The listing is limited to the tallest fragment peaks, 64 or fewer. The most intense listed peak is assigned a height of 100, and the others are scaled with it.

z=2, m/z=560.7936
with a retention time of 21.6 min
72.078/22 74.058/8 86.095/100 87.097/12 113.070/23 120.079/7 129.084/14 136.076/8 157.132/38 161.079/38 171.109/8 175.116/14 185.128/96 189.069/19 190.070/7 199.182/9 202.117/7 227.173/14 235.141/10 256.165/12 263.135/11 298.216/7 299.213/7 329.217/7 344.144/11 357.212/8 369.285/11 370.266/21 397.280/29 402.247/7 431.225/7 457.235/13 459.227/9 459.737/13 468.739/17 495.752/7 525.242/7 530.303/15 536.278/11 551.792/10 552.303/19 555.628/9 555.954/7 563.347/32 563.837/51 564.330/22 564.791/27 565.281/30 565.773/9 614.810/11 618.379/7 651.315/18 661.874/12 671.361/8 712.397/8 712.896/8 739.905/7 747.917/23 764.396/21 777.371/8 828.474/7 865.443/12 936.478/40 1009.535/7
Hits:
#1 LAATLDDFVR, 90%
Mods: none
Molecular formula: C50H81N13O16
Precursor error: -17.6 ppm
Matched intensity: 43%
Backbone bonds with an ion: 6 of 9
Order not fixed by the main ion series: L1-A2, D7-V9
Fragment annotation: 86.095 is L/I immonium; 185.128 is b2; 936.478 is y8; 157.132 is a2; 72.078 is V immonium; 764.396 is y6; 651.315 is y5; 468.739 is y8²⁺; 175.116 is y1; 459.737 is y8-H2O²⁺; 256.165 is b3; 865.443 is y7; 87.097 is L/I immonium isotope; 536.278 is y4; 344.144 is int LDD; 551.792 is parent-H2O²⁺; 357.212 is b4; 329.217 is a4; 495.752 is y9-NH3²⁺; 120.079 is F immonium

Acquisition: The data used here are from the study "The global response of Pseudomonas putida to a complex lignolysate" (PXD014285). The material is from Pseudomonas putida KT2440. Experimental condition: strain: KT2440; material: cell pellet; time: 10 hours. The protease here was trypsin. Instrument = 6550 iFunnel Q-TOF LC/MS.